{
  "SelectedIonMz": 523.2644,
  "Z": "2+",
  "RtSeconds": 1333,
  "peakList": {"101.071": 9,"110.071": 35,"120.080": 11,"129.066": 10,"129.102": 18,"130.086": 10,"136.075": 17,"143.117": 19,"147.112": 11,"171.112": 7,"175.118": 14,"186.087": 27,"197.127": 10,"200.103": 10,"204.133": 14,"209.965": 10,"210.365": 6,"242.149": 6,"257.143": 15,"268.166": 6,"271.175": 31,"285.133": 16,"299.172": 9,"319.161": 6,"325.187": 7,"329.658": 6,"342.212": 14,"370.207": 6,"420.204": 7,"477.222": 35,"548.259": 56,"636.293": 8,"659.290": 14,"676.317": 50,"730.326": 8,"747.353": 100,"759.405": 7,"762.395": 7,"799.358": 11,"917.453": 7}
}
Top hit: GAGLAQAGMNR
Estimated probability: 0.99
Modified residues: none
Formula: C41H72N16O14S
Calculated mass: 1044.5135 Da
Bonds covered: 8 of 10
Order not fixed by the main ion series: G1-A2, M9-N10
Matched peaks: 175.118: y1, 420.204: y3, 477.222: y4, 548.259: y5, 676.317: y6, 747.353: y7, 917.453: y9, 129.066: b2, 186.087: b3, 299.172: b4, 370.207: b5, 659.290: y6-NH3, 730.326: y7-NH3, 101.071: a2, 271.175: a4, 342.212: a5, 143.117: int GL-CO, 171.112: int GL, 200.103: int AQ, 242.149: int AGL

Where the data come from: enzyme=trypsin. These spectra were measured on Q Exactive HF.